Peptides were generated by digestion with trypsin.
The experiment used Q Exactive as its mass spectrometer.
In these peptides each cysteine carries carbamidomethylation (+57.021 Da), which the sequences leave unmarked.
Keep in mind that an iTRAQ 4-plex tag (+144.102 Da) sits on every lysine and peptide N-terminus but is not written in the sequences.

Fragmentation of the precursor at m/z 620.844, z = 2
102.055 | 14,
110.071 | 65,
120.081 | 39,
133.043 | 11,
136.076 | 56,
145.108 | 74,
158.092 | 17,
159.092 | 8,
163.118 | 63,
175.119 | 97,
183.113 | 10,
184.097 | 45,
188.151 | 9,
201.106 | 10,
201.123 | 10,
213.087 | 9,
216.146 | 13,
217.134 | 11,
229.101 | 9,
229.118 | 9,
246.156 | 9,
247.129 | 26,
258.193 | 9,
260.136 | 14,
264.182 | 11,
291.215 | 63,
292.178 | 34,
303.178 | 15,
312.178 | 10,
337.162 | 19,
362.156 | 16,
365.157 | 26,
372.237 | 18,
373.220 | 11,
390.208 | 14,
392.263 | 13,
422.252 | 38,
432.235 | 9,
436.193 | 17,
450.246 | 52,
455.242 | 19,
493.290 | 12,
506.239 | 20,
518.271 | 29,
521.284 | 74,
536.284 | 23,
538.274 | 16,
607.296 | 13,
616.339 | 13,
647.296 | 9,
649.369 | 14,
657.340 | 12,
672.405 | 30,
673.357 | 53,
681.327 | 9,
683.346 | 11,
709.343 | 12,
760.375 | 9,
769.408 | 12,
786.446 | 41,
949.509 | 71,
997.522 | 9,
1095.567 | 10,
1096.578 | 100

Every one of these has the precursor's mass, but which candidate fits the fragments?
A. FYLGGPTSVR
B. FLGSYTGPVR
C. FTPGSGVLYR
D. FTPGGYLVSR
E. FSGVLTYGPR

The answer is A.

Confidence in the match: near certain
Marked peaks: F immonium (120.081); Y immonium (136.076); whole tag (145.108); y1-NH3 (158.092); y1 (175.119); a1 (264.182); b1 (292.178); b2 (455.242); y6 (616.339); y7 (673.357); y8 (786.446); y9 (949.509)